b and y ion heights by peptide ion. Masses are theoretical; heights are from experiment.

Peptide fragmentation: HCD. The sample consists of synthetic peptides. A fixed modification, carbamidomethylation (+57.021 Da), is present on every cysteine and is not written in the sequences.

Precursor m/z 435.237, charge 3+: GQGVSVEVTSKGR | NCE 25
175.119 2 y1
186.087 23 b2
224.137 1 y4^2+
232.140 2 y2
243.109 6 b3
274.661 2 y5^2+
324.195 4 y6^2+
342.177 1 b4
360.235 2 y3
388.717 11 y7^2+
438.251 11 y8^2+
447.267 5 y4
481.767 57 y9^2+
531.301 10 y10^2+
548.315 15 y5
559.812 100 y11^2+
647.383 10 y6
776.426 16 y7
875.495 2 y8
962.527 6 y9

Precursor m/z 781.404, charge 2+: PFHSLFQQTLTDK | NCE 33
147.113 48 y1
245.128 11 b2
262.140 55 y2
363.187 64 y3
382.187 58 b3
429.219 6 b7^2+
469.219 21 b4
476.271 28 y4
493.248 7 b8^2+
577.319 33 y5
582.303 21 b5
650.838 33 b11^2+
659.344 100 y11^2+
705.378 27 y6
729.372 21 b6
732.878 21 y12^2+
833.436 28 y7
857.430 18 b7
980.505 55 y8
985.489 14 b8
1086.537 9 b9
1093.589 44 y9
1180.621 84 y10
1300.668 9 b11
1317.680 26 y11

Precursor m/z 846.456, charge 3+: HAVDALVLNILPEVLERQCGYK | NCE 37
147.113 16 y1
209.103 49 b2
308.172 11 b3
423.199 11 b4
494.236 24 b5
607.320 70 b6
689.843 14 y11^2+
706.388 79 b7
811.388 17 y6
819.472 22 b8
933.515 33 b9
1046.599 11 b10
1053.515 15 y8
1152.583 10 y9
1281.626 10 y10
1378.678 100 y11
1491.762 17 y12

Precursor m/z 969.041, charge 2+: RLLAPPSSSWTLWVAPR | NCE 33
175.119 58 y1
272.172 45 y2
383.277 20 b3
454.314 56 b4
598.825 38 b11^2+
655.367 22 b12^2+
742.388 75 y13^2+
1309.726 37 b12
1386.716 48 y12
1483.769 100 y13
1594.874 28 b14
1665.911 47 b15
1667.890 24 y15

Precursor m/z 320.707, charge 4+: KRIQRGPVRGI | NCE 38
132.102 19 y1
189.123 16 y2
199.647 9 b3^2+
271.176 13 y5^2+
299.687 4 y6^2+
312.535 4 b8^3+
345.224 100 y3
377.738 13 y7^2+
383.576 4 b10^3+
384.576 37 y10^3+
418.764 9 b7^2+
441.767 80 y8^2+
444.293 79 y4
468.299 28 b8^2+
498.309 24 y9^2+
526.346 28 b4
541.346 42 y5
598.367 59 y6

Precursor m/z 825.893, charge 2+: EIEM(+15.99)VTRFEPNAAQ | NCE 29
147.076 42 y1
218.114 23 y2
243.134 9 b2
289.151 4 y3
372.177 5 b3
500.246 39 y5
519.212 5 b4
576.274 6 b9^2+
618.280 4 b5
624.800 5 b10^2+
629.289 2 y6
681.822 12 b11^2+
717.340 24 b12^2+
752.859 7 b13^2+
875.429 11 b7
932.458 5 y8
1022.498 11 b8
1033.506 13 y9
1132.575 6 y10
1151.540 100 b9
1248.593 2 b10
1279.610 3 y11
1362.636 9 b11
1408.653 3 y12
1433.673 13 b12
1504.710 14 b13

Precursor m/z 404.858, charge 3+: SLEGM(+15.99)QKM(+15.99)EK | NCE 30
147.113 87 y1
201.123 54 b2
212.099 5 y3^2+
276.155 19 y2
387.187 22 b4
413.694 14 y6^2+
423.191 48 y3
442.204 81 y7^2+
506.726 100 y8^2+
551.286 26 y4
563.268 12 y9^2+
679.344 23 y5
883.401 4 y7

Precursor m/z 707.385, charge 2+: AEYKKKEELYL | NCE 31
132.102 7 y1
201.087 37 b2
295.165 49 y2
364.150 6 b3
503.764 11 b8^2+
525.813 5 y8^2+
537.292 4 y4
560.306 51 b9^2+
607.345 29 y9^2+
620.340 8 b5
641.838 100 b10^2+
671.866 4 y10^2+
748.435 4 b6
794.429 8 y6
877.478 5 b7
922.524 22 y7
1006.520 17 b8
1050.619 8 y8
1119.604 29 b9
1213.683 7 y9

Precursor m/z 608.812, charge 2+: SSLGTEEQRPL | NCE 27
175.071 12 b2
229.155 23 y2
288.155 3 b3
345.177 7 b4
385.256 14 y3
386.203 1 y6^2+
436.727 4 y7^2+
446.225 4 b5
465.238 3 y8^2+
494.738 1 b9^2+
513.314 15 y4
521.780 26 y9^2+
543.265 2 b10^2+
565.296 3 y10^2+
575.267 2 b6
642.357 29 y5
704.310 1 b7
771.400 37 y6
832.368 1 b8
872.447 34 y7
929.469 100 y8
988.469 19 b9
1042.553 12 y9